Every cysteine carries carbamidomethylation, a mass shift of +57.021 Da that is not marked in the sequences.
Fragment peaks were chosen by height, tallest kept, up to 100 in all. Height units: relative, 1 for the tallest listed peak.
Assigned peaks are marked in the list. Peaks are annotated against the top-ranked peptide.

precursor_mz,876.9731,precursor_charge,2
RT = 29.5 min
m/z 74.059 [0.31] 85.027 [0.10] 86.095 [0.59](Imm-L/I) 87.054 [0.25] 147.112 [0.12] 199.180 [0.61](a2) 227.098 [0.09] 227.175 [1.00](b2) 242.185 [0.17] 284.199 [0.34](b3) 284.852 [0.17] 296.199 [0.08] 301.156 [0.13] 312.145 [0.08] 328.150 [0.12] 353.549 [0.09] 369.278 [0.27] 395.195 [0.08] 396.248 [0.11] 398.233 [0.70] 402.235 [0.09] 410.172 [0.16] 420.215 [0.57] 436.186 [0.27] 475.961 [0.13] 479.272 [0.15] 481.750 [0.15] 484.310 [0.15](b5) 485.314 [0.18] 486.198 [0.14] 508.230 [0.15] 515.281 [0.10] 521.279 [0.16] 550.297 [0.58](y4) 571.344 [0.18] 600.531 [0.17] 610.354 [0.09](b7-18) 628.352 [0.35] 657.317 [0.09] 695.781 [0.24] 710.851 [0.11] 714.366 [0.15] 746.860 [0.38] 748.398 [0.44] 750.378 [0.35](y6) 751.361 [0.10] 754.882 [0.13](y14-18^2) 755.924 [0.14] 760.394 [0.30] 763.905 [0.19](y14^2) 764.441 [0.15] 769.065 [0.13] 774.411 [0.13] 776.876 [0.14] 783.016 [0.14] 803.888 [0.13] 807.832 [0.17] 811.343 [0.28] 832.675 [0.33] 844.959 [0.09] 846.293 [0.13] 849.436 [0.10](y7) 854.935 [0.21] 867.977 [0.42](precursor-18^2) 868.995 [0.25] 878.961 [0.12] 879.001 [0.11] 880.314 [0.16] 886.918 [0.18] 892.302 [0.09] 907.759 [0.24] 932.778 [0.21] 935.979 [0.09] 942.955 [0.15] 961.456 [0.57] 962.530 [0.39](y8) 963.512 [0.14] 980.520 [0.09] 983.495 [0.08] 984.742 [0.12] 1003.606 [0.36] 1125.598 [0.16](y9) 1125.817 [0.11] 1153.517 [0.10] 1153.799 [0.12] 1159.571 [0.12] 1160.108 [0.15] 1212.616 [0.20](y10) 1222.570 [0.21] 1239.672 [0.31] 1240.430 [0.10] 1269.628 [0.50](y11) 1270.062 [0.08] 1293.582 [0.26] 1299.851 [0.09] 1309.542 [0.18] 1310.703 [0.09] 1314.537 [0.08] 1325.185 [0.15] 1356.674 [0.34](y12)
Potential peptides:
1) ILGLSGSYLVAEVEFR (0.99)
Modified residues: none; Formula: C81H129N19O24; Calculated mass: 1751.9458 Da; Precursor mass error: -8.1 ppm; Share of listed intensity explained: 29%; Protein's organism: Equus caballus; Measured neutral mass: 1751.932 Da

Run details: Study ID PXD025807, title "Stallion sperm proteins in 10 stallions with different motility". Taxon: Equus caballus. Sample details: material: spermatozoa; method: reversed-phase UHPLC, positive ESI, Q-TOF, auto MS/MS, label-free. The protease here was trypsin. The spectra were recorded with CID fragmentation.